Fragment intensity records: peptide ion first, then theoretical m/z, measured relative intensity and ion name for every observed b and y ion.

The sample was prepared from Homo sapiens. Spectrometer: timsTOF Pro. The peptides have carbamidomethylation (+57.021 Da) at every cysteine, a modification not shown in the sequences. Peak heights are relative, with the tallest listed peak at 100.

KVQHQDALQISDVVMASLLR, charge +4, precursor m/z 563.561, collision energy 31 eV
345.702 (40) <y(6)++>
368.690 (32) <b(6)++>
401.287 (22) <y(3)>
404.209 (38) <b(7)++>
460.751 (43) <b(8)++>
488.319 (30) <y(4)>
493.288 (38) <b(4)>
524.780 (53) <b(9)++>
559.356 (30) <y(5)>
581.322 (58) <b(10)++>
621.347 (38) <b(5)>
624.838 (31) <b(11)++>
682.352 (100) <b(12)++>
690.397 (85) <y(6)>
736.374 (15) <b(6)>
781.420 (27) <b(14)++>
789.465 (87) <y(7)>
807.411 (36) <b(7)>
920.495 (13) <b(8)>
1003.560 (33) <y(9)>
1048.553 (36) <b(9)>
1090.593 (27) <y(10)>
1248.670 (31) <b(11)>

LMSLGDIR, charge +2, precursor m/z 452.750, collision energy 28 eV
288.203 (54) <y(2)>
460.251 (29) <y(4)>
573.336 (45) <y(5)>
660.367 (100) <y(6)>
791.408 (23) <y(7)>

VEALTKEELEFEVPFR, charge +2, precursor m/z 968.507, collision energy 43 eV
300.155 (94) <b(3)>
419.240 (71) <y(3)>
514.287 (87) <b(5)>
647.351 (65) <y(5)>
771.425 (80) <b(7)>
794.420 (100) <y(6)>
923.462 (22) <y(7)>
1036.546 (39) <y(8)>
1289.662 (20) <b(11)>
1294.631 (25) <y(10)>
1523.774 (34) <y(12)>

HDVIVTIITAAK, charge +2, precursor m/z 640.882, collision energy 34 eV
253.093 (35) <b(2)>
289.187 (66) <y(3)>
352.162 (47) <b(3)>
390.235 (34) <y(4)>
465.246 (72) <b(4)>
503.319 (49) <y(5)>
564.314 (23) <b(5)>
665.362 (100) <b(6)>
717.451 (53) <y(7)>
778.446 (23) <b(7)>
816.519 (87) <y(8)>
891.530 (40) <b(8)>
929.603 (67) <y(9)>
992.578 (27) <b(9)>
1028.671 (48) <y(10)>
1143.698 (47) <y(11)>

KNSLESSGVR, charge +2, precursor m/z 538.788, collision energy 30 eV
418.241 (61) <y(4)>
505.273 (100) <y(5)>
634.315 (81) <y(6)>
659.336 (66) <b(6)>
747.400 (72) <y(7)>
834.432 (83) <y(8)>
948.474 (48) <y(9)>

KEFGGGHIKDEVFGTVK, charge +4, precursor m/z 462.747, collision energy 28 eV
276.163 (100) <y(5)++>
357.172 (41) <b(7)++>
404.250 (67) <y(4)>
413.714 (62) <b(8)++>
462.235 (59) <b(4)>
551.319 (68) <y(5)>
576.278 (59) <b(6)>
599.796 (59) <b(11)++>
650.387 (96) <y(6)>
713.337 (54) <b(7)>
779.430 (51) <y(7)>
894.457 (52) <y(8)>

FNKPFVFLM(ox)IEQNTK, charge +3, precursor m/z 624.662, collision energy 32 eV
362.203 (37) <y(3)>
487.266 (72) <b(4)>
490.262 (64) <y(4)>
570.292 (46) <y(9)++>
570.799 (97) <b(9)++>
619.305 (39) <y(5)>
634.335 (50) <b(5)>
732.389 (100) <y(6)>
733.403 (35) <b(6)>
741.887 (44) <y(12)++>
863.437 (39) <b(14)++>
879.424 (83) <y(7)>
880.472 (45) <b(7)>
992.508 (30) <y(8)>
993.556 (25) <b(8)>
1139.577 (35) <y(9)>
1140.591 (37) <b(9)>

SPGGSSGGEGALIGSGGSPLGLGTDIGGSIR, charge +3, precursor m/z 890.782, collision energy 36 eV
489.278 (90) <y(5)>
530.221 (82) <b(7)>
628.354 (100) <y(13)++>
844.343 (79) <b(11)>
875.458 (21) <y(9)>
957.427 (58) <b(12)>
988.542 (46) <y(10)>
1070.511 (18) <b(13)>
1071.063 (53) <y(24)++>
1158.648 (77) <y(12)>
1271.586 (80) <b(16)>
1328.608 (68) <b(17)>

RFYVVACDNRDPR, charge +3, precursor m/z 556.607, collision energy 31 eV
272.172 (34) <y(2)>
387.199 (13) <y(3)>
467.240 (20) <b(3)>
566.309 (18) <b(4)>
641.311 (18) <b(10)++>
665.377 (11) <b(5)>
698.825 (100) <b(11)++>
736.414 (15) <b(6)>
756.357 (9) <y(12)++>
772.370 (12) <y(6)>
896.445 (14) <b(7)>
1011.472 (22) <b(8)>
1125.515 (2) <b(9)>

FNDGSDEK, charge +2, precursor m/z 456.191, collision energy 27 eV
262.119 (16) <b(2)>
276.155 (20) <y(2)>
391.182 (14) <y(3)>
478.214 (40) <y(4)>
535.236 (43) <y(5)>
650.263 (100) <y(6)>
764.306 (65) <y(7)>

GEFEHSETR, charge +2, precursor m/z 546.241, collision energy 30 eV
276.167 (69) <y(2)>
334.140 (62) <b(3)>
492.241 (65) <y(4)>
600.241 (63) <b(5)>
629.300 (100) <y(5)>
687.273 (40) <b(6)>
758.343 (43) <y(6)>
816.316 (36) <b(7)>
905.411 (42) <y(7)>
917.364 (20) <b(8)>

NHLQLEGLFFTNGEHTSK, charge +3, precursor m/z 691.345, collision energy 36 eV
252.109 (57) <b(2)>
329.661 (56) <y(6)++>
365.193 (37) <b(3)>
368.193 (48) <b(6)++>
453.246 (46) <b(8)++>
472.251 (48) <y(4)>
493.252 (72) <b(4)>
600.314 (41) <b(10)++>
606.336 (33) <b(5)>
658.315 (34) <y(6)>
735.378 (85) <b(6)>
736.370 (17) <b(13)++>
772.358 (80) <y(7)>
792.400 (100) <b(7)>
873.406 (85) <y(8)>
905.484 (62) <b(8)>
1020.474 (39) <y(9)>
1052.552 (24) <b(9)>
1167.543 (23) <y(10)>
1337.648 (33) <y(12)>